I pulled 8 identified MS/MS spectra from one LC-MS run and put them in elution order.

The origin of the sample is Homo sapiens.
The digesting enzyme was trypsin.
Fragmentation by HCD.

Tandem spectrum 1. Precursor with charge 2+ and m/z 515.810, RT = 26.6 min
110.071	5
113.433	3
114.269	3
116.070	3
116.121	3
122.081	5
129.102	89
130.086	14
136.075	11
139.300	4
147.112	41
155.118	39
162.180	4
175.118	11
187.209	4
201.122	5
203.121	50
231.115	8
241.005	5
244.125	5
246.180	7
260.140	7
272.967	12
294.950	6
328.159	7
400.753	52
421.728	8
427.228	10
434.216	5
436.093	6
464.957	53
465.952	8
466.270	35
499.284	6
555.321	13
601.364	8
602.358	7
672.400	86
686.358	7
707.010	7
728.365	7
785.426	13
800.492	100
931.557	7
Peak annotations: 129.102 y1-H2O, 130.086 y1-NH3, 147.112 y1, 203.121 a2, 231.115 b2, 246.180 y2, 260.140 int. MK, 328.159 int. AQQ, 400.753 y7++, 427.228 int. AQQV, 466.270 y8++, 601.364 y5, 672.400 y6, 686.358 b6, 785.426 b7, 800.492 y7
Putative peptide: VMKAQQVVK (confidence 90%)
Chemical formula: C45H83N13O12S | Calculated mass: 1029.6005 Da | Cleavages seen: 7 of 8 | Protein: Armadillo repeat-containing protein 1 (ARMC1, Q9NVT9) | Protein's organism: Homo sapiens | Precursor neutral mass: 1029.605 Da | Order not fixed by the main ion series: none

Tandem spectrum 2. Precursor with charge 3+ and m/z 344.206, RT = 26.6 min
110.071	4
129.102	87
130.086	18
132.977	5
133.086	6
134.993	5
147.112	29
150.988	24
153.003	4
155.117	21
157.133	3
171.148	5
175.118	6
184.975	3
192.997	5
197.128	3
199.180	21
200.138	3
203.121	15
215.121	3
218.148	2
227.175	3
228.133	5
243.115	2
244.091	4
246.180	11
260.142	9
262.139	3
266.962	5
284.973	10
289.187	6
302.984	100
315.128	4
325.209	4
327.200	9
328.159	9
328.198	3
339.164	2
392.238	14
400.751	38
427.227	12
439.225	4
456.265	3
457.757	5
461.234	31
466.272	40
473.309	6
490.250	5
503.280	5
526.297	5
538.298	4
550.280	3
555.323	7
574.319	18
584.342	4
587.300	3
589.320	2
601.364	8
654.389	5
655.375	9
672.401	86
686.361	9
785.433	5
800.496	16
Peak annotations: 129.102 y1-H2O, 130.086 y1-NH3, 147.112 y1, 203.121 a2, 246.180 y2, 327.200 int. QVV, 328.159 int. AQQ, 328.198 int. KAQ, 392.238 y7-NH3++, 400.751 y7++, 427.227 int. AQQV, 457.757 y8-NH3++, 466.272 y8++, 473.309 y4, 584.342 y5-NH3, 601.364 y5, 655.375 y6-NH3, 672.401 y6, 686.361 b6, 785.433 b7, 800.496 y7
Putative peptide: VMKAQQVVK (confidence 99%)
Chemical formula: C45H83N13O12S | Calculated mass: 1029.6005 Da | Cleavages seen: 8 of 8 | Protein: Armadillo repeat-containing protein 1 (ARMC1, Q9NVT9) | Protein's organism: Homo sapiens | Precursor neutral mass: 1029.596 Da | Order not fixed by the main ion series: none

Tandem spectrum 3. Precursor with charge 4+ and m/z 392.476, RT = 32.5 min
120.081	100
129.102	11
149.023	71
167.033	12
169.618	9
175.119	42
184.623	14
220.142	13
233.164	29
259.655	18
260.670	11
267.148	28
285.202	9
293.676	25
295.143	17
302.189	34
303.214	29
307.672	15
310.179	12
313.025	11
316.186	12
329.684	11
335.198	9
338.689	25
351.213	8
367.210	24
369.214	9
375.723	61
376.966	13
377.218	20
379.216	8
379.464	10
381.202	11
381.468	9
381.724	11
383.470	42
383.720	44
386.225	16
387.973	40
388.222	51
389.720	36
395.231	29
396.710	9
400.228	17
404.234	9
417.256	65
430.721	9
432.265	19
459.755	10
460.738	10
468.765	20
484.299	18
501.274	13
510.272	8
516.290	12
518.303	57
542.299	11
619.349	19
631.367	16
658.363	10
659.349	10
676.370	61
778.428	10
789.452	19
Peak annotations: 120.081 imm(F), 169.618 b3-H2O++, 175.119 y1, 259.655 y4++, 267.148 int. FF-CO, 285.202 b2, 295.143 int. FF, 303.214 y2, 307.672 b5-NH3++, 310.179 y5++, 316.186 b5++, 329.684 y6-H2O++, 338.689 y6++, 381.202 b6-NH3++, 386.225 y7-H2O++, 387.973 precursor-H2O++++, 388.222 precursor-NH3++++, 389.720 b6++, 395.231 y7++, 400.228 y3-NH3, 417.256 y3, 459.755 y8-H2O++, 468.765 y8++, 484.299 b4, 501.274 y4-NH3, 516.290 b9-H2O++, 518.303 y4, 542.299 y9++, 619.349 y5, 631.367 b5, 658.363 y6-H2O, 659.349 y6-NH3, 676.370 y6, 778.428 b6, 789.452 y7
Putative peptide: RKAQFFLGTTNKR (confidence 99%)
Chemical formula: C70H115N23O18 | Calculated mass: 1565.8790 Da | Cleavages seen: 10 of 12 | Protein: Armadillo repeat-containing protein 1 (ARMC1, Q9NVT9) | Protein's organism: Homo sapiens | Precursor neutral mass: 1565.875 Da | Order not fixed by the main ion series: R1-K2, A3-Q4

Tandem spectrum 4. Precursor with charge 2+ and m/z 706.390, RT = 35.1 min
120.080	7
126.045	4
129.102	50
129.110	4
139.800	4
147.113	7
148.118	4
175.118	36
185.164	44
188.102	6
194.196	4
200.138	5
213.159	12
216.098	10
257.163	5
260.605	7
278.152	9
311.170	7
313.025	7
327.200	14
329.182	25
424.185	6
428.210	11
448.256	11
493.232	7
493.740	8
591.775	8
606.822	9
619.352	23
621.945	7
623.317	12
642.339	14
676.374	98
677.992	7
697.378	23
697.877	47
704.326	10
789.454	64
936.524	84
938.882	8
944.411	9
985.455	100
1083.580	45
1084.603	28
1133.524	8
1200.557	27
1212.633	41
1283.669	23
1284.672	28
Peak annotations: 120.080 imm(F), 175.118 y1, 188.102 int. TN-CO, 200.138 b2, 216.098 int. TN, 311.170 b3-H2O, 329.182 b3, 424.185 int. Q(+0.98)FF, 606.822 y10++, 619.352 y5, 623.317 b5, 642.339 y11++, 676.374 y6, 697.378 precursor-H2O++, 697.877 precursor-NH3++, 789.454 y7, 936.524 y8, 1212.633 y10, 1283.669 y11, 1284.672 y11 iso1
Putative peptide: KAQ(+0.98)FFLGTTNKR (confidence 99%)
Chemical formula: C64H102N18O18 | Calculated mass: 1410.7619 Da | Cleavages seen: 8 of 11 | Protein: Armadillo repeat-containing protein 1 (ARMC1, Q9NVT9) | Protein's organism: Homo sapiens | Precursor neutral mass: 1410.765 Da | Order not fixed by the main ion series: T8-K11

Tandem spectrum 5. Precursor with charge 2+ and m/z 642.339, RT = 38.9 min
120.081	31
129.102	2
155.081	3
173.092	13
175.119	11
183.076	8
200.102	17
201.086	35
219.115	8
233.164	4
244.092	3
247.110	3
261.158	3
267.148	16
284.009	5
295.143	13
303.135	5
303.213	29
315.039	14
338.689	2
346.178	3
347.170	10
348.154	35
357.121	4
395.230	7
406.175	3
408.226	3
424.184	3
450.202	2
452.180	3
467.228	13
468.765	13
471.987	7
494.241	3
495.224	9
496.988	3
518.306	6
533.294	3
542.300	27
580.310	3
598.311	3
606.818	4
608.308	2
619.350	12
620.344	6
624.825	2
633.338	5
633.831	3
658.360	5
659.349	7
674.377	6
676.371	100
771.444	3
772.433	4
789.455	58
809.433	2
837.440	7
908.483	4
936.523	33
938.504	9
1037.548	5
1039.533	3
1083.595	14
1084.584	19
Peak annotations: 120.081 imm(F), 173.092 a2, 175.119 y1, 183.076 b2-H2O, 201.086 b2, 233.164 int. FL-CO, 261.158 int. FL, 267.148 int. FF-CO, 295.143 int. FF, 303.213 y2, 338.689 y6++, 348.154 b3, 395.230 y7++, 408.226 int. FFL, 424.184 int. Q(+0.98)FF, 467.228 a4, 468.765 y8++, 495.224 b4, 518.306 y4, 533.294 y9-H2O++, 542.300 y9++, 580.310 a5, 598.311 y10-NH3++, 606.818 y10++, 608.308 b5, 619.350 y5, 633.338 precursor-H2O++, 633.831 precursor-NH3++, 658.360 y6-H2O, 659.349 y6-NH3, 676.371 y6, 771.444 y7-H2O, 772.433 y7-NH3, 789.455 y7, 936.523 y8, 1083.595 y9
Putative peptide: AQ(+0.98)FFLGTTNKR (confidence 99%)
Chemical formula: C58H90N16O17 | Calculated mass: 1282.6670 Da | Cleavages seen: 9 of 10 | Protein: Armadillo repeat-containing protein 1 (ARMC1, Q9NVT9) | Protein's organism: Homo sapiens | Precursor neutral mass: 1282.663 Da | Order not fixed by the main ion series: T8-N9

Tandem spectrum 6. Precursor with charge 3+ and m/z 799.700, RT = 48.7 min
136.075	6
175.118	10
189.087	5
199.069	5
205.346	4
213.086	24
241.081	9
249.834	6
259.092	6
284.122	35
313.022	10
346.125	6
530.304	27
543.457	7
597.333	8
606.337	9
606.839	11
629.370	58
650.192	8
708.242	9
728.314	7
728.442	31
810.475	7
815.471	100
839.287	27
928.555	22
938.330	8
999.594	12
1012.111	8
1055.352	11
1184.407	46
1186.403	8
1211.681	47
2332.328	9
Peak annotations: 175.118 y1, 189.087 int. ST, 213.086 int. PD, 241.081 int. EE-H2O, 259.092 int. EE, 284.122 int. PDA, 346.125 int. SEE, 530.304 y4, 597.333 y11-H2O++, 606.337 y11++, 606.839 y11++ iso1, 629.370 y5, 728.442 y6, 815.471 y7, 928.555 y8, 999.594 y9, 1211.681 y11
Putative peptide: MN(+0.98)SSTSTMSEEPDALSVVNQLR (confidence 90%)
Chemical formula: C96H161N27O40S2 | Calculated mass: 2396.0836 Da | Cleavages seen: 8 of 21 | Protein: Armadillo repeat-containing protein 1 (ARMC1, Q9NVT9) | Protein's organism: Homo sapiens | Precursor neutral mass: 2396.078 Da | Order not fixed by the main ion series: M1-E11, P12-D13, N19-L21

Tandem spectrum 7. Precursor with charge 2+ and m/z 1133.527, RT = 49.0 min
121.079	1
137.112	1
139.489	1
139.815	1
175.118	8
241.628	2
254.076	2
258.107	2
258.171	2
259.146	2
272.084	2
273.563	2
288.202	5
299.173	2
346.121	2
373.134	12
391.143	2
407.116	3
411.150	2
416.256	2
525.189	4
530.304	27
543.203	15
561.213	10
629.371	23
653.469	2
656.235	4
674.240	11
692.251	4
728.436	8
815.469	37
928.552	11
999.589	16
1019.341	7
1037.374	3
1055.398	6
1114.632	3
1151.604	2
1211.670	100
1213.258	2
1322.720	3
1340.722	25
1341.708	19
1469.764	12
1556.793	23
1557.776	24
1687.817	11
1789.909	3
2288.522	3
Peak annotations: 175.118 y1, 272.084 b3-H2O, 288.202 y2, 346.121 int. SEE, 373.134 b4-H2O, 391.143 b4, 416.256 y3, 530.304 y4, 561.213 b6-H2O, 629.371 y5, 692.251 b7-H2O, 728.436 y6, 815.469 y7, 928.552 y8, 999.589 y9, 1037.374 b10-H2O, 1114.632 y10, 1211.670 y11, 1322.720 y12-H2O, 1340.722 y12, 1469.764 y13, 1556.793 y14, 1687.817 y15
Putative peptide: N(+0.98)SSTSTMSEEPDALSVVNQLR (confidence 99%)
Chemical formula: C91H152N26O39S | Calculated mass: 2265.0431 Da | Cleavages seen: 16 of 20 | Protein: Armadillo repeat-containing protein 1 (ARMC1, Q9NVT9) | Protein's organism: Homo sapiens | Precursor neutral mass: 2265.039 Da | Order not fixed by the main ion series: N1-T4, S5-T6

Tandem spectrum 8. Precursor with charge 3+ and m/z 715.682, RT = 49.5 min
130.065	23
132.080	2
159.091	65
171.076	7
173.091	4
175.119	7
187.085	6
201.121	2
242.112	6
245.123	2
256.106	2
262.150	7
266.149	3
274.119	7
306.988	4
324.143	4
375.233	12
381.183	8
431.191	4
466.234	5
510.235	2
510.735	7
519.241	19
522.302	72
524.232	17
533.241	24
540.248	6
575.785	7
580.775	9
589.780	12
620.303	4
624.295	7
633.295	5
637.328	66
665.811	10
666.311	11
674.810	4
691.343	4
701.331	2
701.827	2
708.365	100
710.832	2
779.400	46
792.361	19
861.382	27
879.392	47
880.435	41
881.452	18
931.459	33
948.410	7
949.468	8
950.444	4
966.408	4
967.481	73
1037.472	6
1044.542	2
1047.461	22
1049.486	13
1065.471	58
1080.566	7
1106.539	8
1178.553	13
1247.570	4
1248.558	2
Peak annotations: 159.091 imm(W), 173.091 int. TA, 175.119 y1, 201.121 int. LS, 245.123 y2-NH3, 256.106 int. SW-H2O, 262.150 y2, 274.119 int. SW, 375.233 y3, 381.183 b4, 431.191 b10-H2O++, 522.302 y4, 524.232 b11-H2O++, 533.241 b11++, 580.775 b12-H2O++, 589.780 b12++, 620.303 y5-NH3, 624.295 b13-H2O++, 633.295 b13++, 637.328 y5, 674.810 b14-H2O++, 691.343 y6-NH3, 708.365 y6, 779.400 y7, 792.361 b9, 861.382 b10-H2O, 879.392 b10, 949.468 y9-H2O, 967.481 y9, 1037.472 a11, 1047.461 b11-H2O, 1065.471 b11, 1080.566 y10, 1178.553 b12, 1247.570 b13-H2O
Putative peptide: VGSHPEGGASWLSTAAN(+0.98)FLSR (confidence 99%)
Chemical formula: C94H141N27O31 | Calculated mass: 2144.0287 Da | Cleavages seen: 13 of 20 | Protein: Armadillo repeat-containing protein 1 (ARMC1, Q9NVT9) | Protein's organism: Homo sapiens | Precursor neutral mass: 2144.024 Da | Order not fixed by the main ion series: V1-H4, P5-A9